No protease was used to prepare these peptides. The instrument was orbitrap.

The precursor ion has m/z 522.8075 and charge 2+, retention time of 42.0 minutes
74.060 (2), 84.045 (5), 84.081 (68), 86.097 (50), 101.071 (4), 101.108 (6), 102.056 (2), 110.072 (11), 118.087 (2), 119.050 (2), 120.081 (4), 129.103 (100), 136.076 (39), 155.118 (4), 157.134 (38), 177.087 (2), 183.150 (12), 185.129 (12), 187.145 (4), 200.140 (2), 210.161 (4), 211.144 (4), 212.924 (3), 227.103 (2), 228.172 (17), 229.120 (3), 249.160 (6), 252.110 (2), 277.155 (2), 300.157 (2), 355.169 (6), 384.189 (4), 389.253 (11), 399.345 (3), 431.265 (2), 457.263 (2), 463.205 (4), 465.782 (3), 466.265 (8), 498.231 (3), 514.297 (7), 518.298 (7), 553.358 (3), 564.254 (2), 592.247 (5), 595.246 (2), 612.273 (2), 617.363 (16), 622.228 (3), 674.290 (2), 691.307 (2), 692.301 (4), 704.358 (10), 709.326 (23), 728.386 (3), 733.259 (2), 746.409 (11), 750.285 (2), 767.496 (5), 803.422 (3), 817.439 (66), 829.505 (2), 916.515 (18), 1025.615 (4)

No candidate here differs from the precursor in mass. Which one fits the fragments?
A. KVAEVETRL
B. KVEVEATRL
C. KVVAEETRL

Option A, KVAEVETRL. b and y ion matches: 8 for A, 5 for B and 6 for C.

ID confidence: very strong
Peak identities: 74.060: T immonium | 84.045: E-H2O immonium | 84.081: K-NH3 immonium | 86.097: L/I immonium | 101.108: a1 | 102.056: E immonium | 210.161: b2-H2O | 211.144: b2-NH3 | 228.172: b2 | 300.157: internal VAE | 389.253: y3 | 457.263: b8 2+ | 514.297: prec-NH3 2+ | 518.298: y4 | 617.363: y5 | 746.409: y6 | 817.439: y7 | 916.515: y8